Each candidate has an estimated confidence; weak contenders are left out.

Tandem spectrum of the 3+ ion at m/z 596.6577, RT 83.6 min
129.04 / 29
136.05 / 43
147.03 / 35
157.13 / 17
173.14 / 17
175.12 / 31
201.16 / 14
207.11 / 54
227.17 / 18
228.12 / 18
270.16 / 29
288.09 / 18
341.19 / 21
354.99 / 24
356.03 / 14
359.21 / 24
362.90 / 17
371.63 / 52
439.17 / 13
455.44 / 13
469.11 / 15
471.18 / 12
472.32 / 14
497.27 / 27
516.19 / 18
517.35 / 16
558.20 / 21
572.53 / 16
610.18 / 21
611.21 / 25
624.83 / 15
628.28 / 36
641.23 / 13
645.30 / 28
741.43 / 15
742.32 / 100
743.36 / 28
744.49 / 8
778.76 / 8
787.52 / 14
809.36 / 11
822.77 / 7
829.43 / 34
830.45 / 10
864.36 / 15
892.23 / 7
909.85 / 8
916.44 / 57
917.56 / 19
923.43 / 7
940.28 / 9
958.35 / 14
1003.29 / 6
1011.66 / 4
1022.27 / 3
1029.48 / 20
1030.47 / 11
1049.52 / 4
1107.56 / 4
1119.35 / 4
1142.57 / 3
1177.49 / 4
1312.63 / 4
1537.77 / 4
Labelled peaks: 742.32 is y6 | 916.44 is y8 | 371.63 is y6(2+) | 628.28 is b6 | 147.03 is y1 | 829.43 is y7 | 175.12 is b2 | 270.16 is b3-H2O | 129.04 is y1-H2O | 743.36 is y6 13C | 645.30 is y5 | 497.27 is b5-H2O | 611.21 is b6-NH3 | 1029.48 is y9 | 917.56 is y8 13C | 516.19 is y4 | 288.09 is b3 | 572.53 is b11(2+) | 201.16 is b4(2+) | 471.18 is b9-H2O(2+) | 1030.47 is y9 13C | 830.45 is y7 13C | 1142.57 is y10-H2O
Peptide: SSIINLMLSSPEQIQK
Chance of being right: 0.99
Alternatives: -
Modified residues: none
Formula: C77H134N20O26S
Calculated monoisotopic mass: 1786.9499 Da
Backbone bonds with an ion: 11 of 15
Organism: Xenopus laevis
Precursor neutral mass: 1786.951 Da

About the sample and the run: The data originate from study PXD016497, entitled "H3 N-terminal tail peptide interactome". The sample comes from Xenopus laevis. Protease for the digest: trypsin. Peptides were fragmented with HCD and the spectra were recorded on Orbitrap Fusion. Fragments were measured at unit resolution, so match them within 0.5 m/z.